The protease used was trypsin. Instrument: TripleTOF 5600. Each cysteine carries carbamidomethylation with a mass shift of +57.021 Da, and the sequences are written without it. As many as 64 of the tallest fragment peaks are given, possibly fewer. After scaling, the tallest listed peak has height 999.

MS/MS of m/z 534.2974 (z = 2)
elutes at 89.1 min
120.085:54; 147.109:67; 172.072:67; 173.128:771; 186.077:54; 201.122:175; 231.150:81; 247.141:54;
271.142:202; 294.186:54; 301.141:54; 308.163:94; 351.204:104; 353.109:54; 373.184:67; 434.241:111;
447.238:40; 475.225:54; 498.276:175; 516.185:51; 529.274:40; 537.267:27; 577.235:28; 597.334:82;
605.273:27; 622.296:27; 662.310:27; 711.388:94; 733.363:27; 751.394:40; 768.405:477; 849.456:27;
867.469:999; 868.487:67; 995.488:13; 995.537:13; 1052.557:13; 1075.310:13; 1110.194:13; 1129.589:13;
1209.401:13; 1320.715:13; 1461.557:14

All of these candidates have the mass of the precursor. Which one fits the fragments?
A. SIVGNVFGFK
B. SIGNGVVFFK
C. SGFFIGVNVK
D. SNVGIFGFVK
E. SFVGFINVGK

Result: A, SIVGNVFGFK.

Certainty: near certain, 99%
Peak labels: 172.072 (internal GN), 173.128 (a2), 201.122 (b2), 271.142 (internal VGN), 294.186 (y2), 351.204 (y3), 434.241 (y8^2), 498.276 (y4), 597.334 (y5), 711.388 (y6), 768.405 (y7), 867.469 (y8)